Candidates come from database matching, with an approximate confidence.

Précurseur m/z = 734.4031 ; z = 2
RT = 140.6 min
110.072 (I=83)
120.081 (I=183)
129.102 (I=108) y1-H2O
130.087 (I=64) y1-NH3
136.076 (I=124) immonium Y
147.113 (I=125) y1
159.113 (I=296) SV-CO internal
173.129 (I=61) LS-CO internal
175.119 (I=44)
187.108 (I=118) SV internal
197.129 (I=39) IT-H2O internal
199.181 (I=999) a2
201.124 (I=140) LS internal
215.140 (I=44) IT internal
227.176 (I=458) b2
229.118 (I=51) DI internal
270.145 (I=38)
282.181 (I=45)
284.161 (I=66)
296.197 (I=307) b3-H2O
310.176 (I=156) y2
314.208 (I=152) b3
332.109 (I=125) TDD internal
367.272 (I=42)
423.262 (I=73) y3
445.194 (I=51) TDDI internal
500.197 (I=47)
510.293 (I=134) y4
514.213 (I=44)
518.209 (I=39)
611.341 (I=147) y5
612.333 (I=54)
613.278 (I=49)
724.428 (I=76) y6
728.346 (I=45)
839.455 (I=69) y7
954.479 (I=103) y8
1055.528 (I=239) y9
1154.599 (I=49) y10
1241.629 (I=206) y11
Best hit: LLSVTDDITSLYK (high, 99%)
Modifications: none
Chemical formula: C66H110N14O23
Calculated monoisotopic mass: 1466.7868 Da
Mass error: +3.3 ppm
Intensity explained: 85%
Bonds covered: 11 of 12
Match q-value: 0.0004
Protein: VWFA domain-containing protein (kola-4, Q9XUT9)
Protein positions: 210-222
Species: Caenorhabditis elegans
Order not fixed by the main ion series: none

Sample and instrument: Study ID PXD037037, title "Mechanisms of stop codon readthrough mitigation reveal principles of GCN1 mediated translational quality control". The study's record names Caenorhabditis elegans and Homo sapiens. Proteolytic enzyme: trypsin. Note that the data were acquired on Q Exactive HF with HCD fragmentation.